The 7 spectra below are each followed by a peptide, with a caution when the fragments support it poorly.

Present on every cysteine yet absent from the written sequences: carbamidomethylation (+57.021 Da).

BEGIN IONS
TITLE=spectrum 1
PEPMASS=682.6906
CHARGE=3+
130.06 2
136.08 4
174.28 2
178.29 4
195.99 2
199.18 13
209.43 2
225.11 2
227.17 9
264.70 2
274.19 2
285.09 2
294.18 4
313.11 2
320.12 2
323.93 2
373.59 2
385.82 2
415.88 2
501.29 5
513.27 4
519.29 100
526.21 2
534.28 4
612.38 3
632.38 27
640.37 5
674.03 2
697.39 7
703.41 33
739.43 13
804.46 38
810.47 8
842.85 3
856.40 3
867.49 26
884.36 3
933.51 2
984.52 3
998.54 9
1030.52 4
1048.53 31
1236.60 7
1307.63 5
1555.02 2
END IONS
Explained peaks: a2 199.18, b2 227.17, y2 294.18, y5 519.29, a6 612.38, y6 632.38, b6 640.37, y7 703.41, b7 739.43, y8 804.46, b8 810.47, b9 867.49, b10 998.54, y10-18 1030.52, y10 1048.53, y12 1236.60, y13 1307.63
First choice: IIGLDQVAGMS[Formyl]ETALPGAFK
Match confidence: probable
Mass error: -0.2 ppm
Protein's organism: Mus musculus
Residues whose order the peaks leave open: G3-Q6, S11-E12, P16-A18, F19-K20

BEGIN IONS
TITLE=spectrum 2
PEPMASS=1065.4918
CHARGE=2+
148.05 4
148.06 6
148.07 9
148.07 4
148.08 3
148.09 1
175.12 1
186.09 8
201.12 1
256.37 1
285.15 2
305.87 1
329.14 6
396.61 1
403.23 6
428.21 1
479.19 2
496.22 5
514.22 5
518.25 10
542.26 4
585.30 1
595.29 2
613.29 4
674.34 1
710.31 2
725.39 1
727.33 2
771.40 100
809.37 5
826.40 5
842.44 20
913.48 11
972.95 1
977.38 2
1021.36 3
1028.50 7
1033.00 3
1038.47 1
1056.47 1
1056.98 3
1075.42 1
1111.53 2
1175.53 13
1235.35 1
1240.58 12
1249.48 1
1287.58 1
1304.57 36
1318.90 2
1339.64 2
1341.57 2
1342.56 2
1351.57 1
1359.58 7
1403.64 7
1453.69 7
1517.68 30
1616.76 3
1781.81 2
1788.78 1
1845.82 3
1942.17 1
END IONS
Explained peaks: y1 175.12, b2 186.09, b3 285.15, internal DVN 329.14, y3 403.23, internal DVNV 428.21, b6-18 496.22, b6 514.22, y4 518.25, a7 585.30, b7 613.29, y6 674.34, b8-17 710.31, b8 727.33, y7 771.40, b9-17 809.37, b9 826.40, y8 842.44, y9 913.48, y19^2 972.95, y10 1028.50, parent-17^2 1056.98, y11-64 1111.53, y11 1175.53, y12-64 1240.58, y12 1304.57, y13-64 1339.64, b14-18 1341.57, b14-17 1342.56, b14 1359.58, y13 1403.64, y14-64 1453.69, y14 1517.68, y15 1616.76, y18 1845.82
First choice: GQVGGDVNVEM[Oxidation]DAAPGVDLS[Formyl]R
Match confidence: probable
Mass error: -0.2 ppm
Residues whose order the peaks leave open: G1-Q2, G4-D6, G16-V17, L19-S20

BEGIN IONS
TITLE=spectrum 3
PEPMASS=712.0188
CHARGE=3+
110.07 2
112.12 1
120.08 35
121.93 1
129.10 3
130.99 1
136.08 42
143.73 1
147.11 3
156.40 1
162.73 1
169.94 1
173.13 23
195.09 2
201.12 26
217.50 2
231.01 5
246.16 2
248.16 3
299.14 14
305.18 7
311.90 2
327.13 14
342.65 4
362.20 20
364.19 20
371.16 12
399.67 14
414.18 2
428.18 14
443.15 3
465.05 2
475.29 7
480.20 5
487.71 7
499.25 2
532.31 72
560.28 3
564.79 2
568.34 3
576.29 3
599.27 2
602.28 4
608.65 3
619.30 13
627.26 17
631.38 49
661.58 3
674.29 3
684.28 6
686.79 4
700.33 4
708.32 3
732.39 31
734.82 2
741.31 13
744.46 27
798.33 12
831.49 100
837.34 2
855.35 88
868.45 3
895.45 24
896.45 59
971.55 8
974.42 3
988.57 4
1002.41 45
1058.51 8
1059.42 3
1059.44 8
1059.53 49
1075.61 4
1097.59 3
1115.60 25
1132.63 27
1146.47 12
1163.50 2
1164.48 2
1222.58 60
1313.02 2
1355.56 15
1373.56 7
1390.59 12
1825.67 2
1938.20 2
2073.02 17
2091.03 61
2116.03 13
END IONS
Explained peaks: imm H 110.07, imm F 120.08, y1-18 129.10, y1 147.11, internal SL-28 173.13, b2 195.09, internal SL 201.12, y2 248.16, y3 305.18, b9^2 342.65, y4 362.20, b10^2 371.16, b11^2 399.67, b12^2 428.18, y5 475.29, b7 480.20, y6 532.31, a8 599.27, b8 627.26, y7 631.38, b9 684.28, b17-18^2 686.79, b10 741.31, y8 744.46, b11 798.33, y9 831.49, b12-18 837.34, b12 855.35, y10-17 971.55, a13 974.42, y10 988.57, b13 1002.41, b14 1059.44, y11 1075.61, y12-17 1115.60, y12 1132.63, b15 1146.47, b17-17 1373.56, b17 1390.59
First choice: HGGGGGGFGGGGFGSR[Deamidated]SLVGLGGTK
Match confidence: probable
Mass error: -0.3 ppm
Protein's organism: Homo sapiens
Residues whose order the peaks leave open: H1-G2

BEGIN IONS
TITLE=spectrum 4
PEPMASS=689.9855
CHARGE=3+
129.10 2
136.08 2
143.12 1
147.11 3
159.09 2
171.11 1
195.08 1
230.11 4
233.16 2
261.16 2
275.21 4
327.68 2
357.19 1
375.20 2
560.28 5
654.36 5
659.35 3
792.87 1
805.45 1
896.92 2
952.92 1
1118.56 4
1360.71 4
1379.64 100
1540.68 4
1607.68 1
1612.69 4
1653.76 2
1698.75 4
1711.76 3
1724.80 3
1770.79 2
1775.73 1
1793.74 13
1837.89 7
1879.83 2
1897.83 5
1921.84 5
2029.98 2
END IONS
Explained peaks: y1-18 129.10, a2 143.12, y1 147.11, imm W 159.09, b2 171.11, y2 275.21, b3 357.19, b14 1607.68, y14 1612.69, y15 1711.76, b16-18 1775.73, b16 1793.74, y16-18 1879.83, y16 1897.83, b17 1921.84
First choice: VAWVSHDSTVCLVDADKK + a calcium ion in place of two protons (+37.947 Da) (site open)
Match confidence: possible

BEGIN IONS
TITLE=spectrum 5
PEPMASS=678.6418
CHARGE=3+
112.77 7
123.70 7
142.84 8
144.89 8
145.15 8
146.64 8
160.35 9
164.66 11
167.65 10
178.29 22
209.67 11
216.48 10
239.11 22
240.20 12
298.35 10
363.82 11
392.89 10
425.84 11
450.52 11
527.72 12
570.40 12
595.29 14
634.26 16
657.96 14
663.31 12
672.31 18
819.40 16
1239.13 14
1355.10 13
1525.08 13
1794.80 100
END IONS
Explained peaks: no ion series assigned
First choice: none found

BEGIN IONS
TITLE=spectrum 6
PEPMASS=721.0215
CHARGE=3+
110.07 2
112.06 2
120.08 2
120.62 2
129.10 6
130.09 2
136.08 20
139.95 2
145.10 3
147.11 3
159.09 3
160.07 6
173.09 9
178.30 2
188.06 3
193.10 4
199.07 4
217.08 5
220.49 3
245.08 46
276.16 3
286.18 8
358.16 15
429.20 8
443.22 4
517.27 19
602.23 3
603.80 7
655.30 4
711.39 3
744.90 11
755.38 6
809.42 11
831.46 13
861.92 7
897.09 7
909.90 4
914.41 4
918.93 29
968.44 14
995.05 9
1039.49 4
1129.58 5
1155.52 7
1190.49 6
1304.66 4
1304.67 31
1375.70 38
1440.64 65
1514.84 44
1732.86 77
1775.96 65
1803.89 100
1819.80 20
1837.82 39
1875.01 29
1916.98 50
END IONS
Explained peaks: y1-18 129.10, y1-17 130.09, y1 147.11, a2 217.08, b2 245.08, y2 276.16, b3 358.16, b4 429.20, y15^2 744.90, y16^2 809.42, y13 1304.67, y14 1375.70, y17 1732.86, y18 1803.89, y19 1916.98
First choice: DELADEIAN[Deamidated]SSGKGALALEEK
Match confidence: unlikely

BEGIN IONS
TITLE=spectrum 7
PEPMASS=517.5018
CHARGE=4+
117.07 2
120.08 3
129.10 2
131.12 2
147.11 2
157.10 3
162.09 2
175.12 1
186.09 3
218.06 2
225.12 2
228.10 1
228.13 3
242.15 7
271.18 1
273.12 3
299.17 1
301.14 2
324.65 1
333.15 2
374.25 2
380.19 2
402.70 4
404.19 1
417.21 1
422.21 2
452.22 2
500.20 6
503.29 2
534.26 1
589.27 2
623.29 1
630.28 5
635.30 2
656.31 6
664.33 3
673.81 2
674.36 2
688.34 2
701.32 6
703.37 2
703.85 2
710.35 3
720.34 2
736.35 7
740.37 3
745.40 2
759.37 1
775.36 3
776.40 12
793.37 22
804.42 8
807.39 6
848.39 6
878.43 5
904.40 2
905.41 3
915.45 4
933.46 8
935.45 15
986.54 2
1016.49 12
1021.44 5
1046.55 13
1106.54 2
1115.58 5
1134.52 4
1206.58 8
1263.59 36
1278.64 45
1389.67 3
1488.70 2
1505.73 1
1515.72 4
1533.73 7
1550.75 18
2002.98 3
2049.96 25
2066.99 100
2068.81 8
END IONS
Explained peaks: no ion series assigned
First choice: unknown

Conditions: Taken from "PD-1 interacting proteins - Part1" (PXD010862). Species: Mus musculus. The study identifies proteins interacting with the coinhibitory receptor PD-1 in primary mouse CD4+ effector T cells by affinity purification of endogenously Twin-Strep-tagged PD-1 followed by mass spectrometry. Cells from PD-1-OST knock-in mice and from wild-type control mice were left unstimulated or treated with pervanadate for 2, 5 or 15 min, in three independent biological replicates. Digestion of the proteins employed trypsin. Data acquired on Orbitrap Fusion Lumos. Where isotope peaks gave a fragment's charge, it was converted to its singly charged m/z.